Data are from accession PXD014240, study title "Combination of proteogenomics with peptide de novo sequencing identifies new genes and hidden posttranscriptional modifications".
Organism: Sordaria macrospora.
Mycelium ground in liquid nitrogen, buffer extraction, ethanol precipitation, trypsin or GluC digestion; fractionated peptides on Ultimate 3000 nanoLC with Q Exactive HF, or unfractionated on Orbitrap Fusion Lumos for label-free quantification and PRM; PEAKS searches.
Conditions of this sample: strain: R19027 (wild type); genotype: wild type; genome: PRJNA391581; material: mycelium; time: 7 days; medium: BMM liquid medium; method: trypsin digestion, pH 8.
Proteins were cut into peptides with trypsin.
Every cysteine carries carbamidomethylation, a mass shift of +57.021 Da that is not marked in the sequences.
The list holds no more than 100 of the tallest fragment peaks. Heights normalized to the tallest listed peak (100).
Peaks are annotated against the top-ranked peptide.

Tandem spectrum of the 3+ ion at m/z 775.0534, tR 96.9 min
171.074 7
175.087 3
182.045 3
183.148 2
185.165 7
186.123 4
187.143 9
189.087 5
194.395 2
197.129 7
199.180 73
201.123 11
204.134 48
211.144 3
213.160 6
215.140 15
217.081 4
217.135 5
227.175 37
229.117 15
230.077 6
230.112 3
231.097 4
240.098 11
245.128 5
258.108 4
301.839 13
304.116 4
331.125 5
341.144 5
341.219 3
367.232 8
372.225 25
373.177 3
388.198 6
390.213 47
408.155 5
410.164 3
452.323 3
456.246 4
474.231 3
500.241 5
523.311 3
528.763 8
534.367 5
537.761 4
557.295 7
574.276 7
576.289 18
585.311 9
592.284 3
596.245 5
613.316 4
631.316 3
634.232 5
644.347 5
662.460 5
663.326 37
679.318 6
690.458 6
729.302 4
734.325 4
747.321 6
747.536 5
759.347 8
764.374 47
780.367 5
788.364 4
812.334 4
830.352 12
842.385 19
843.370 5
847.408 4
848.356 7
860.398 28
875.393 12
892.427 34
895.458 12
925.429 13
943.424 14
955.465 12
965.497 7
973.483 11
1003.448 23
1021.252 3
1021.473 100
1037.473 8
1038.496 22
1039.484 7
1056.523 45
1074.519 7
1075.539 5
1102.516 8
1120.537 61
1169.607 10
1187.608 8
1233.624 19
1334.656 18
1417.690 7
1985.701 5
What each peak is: no ion series assigned
Proposed sequence: not identified
Neutral mass: 2322.138 Da